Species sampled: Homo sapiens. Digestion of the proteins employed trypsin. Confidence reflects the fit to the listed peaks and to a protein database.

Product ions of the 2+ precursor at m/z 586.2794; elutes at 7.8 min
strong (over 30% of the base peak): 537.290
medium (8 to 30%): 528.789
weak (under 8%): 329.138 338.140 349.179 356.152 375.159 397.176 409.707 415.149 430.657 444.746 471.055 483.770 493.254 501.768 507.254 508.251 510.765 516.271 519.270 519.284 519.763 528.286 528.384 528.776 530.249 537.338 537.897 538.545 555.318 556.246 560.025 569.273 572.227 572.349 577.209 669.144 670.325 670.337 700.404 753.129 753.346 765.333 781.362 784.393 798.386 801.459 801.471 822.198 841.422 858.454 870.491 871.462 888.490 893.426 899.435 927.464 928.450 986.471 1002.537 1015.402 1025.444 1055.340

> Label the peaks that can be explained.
[(670.325, "y5"), (798.386, "y6"), (899.435, "y7"), (986.471, "y8"), (858.454, "b8"), (1025.444, "b9"), (572.349, "y5-H3PO4"), (700.404, "y6-H3PO4"), (781.362, "y6-NH3"), (801.459, "y7-H3PO4"), (888.490, "y8-H3PO4"), (444.746, "y8-H3PO4++"), (1002.537, "y9-H3PO4"), (501.768, "y9-H3PO4++"), (356.152, "b4-H2O"), (572.227, "b6-NH3"), (841.422, "b8-NH3"), (927.464, "b9-H3PO4"), (537.290, "p-H3PO4++")]

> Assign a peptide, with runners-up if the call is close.
ANSTQSRLS[Phospho]K, 90% or ANSTQS[Phospho]RLSK, 10%